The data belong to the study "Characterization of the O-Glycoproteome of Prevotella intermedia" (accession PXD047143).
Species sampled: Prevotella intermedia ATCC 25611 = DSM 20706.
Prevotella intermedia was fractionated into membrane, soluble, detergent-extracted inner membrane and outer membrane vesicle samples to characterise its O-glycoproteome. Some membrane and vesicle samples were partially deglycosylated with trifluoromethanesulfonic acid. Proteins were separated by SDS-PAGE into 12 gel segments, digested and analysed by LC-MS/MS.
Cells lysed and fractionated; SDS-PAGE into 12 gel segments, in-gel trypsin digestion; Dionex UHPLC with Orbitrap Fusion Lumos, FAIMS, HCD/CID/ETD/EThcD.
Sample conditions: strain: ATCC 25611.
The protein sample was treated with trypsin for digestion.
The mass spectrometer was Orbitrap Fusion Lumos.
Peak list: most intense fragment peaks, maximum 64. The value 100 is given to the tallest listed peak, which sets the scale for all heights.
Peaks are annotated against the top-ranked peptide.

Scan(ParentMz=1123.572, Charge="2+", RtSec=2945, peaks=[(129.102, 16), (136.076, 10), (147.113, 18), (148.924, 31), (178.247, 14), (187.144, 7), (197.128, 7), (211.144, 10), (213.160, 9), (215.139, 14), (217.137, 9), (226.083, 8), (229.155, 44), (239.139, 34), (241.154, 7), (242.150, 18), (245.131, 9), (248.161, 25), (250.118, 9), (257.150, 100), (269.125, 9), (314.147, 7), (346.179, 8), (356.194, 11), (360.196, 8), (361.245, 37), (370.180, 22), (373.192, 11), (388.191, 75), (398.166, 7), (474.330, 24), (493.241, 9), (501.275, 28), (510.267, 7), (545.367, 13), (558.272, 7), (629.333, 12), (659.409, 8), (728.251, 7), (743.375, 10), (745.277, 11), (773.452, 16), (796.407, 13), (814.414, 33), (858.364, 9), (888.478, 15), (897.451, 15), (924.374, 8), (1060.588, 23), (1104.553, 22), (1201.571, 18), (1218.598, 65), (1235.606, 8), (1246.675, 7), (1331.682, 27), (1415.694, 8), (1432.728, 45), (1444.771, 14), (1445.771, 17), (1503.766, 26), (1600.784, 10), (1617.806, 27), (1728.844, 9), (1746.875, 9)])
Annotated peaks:
- 147.113: y1
- 248.161: y2
- 361.245: y3
- 474.330: y4
- 545.367: y5
- 659.409: y6
- 773.452: y7
- 888.478: y8
- 1104.553: y10
- 1218.598: y11
- 1331.682: y12
- 1432.728: y13
- 1503.766: y14
- 1617.806: y15
- 257.150: b2
- 388.191: b3
- 501.275: b4
- 629.333: b5
- 743.375: b6
- 814.414: b7
- 129.102: y1-18
- 1201.571: y11-17
- 1415.694: y13-17
- 1600.784: y15-17
- 1728.844: y16-17
- 239.139: b2-18
- 370.180: b3-18
- 796.407: b7-18
- 897.451: b8-18
- 229.155: a2
- 360.196: a3
- 187.144: int TI-28
- 197.128: int TI-18
- 215.139: int TI
- 217.137: int LM-28
- 242.150: int LQ
- 245.131: int LM
- 314.147: int QNA
- 356.194: int LQN
- 373.192: int MLQ
Candidate: (+42.01)-TLMLQNATINSEDNNAILTK
Confidence in the match: fairly confident
Other possibilities: none in contention
Matched intensity: 78% | Bond coverage: 17 of 19 | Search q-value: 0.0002 | Precursor neutral mass: 2245.129 Da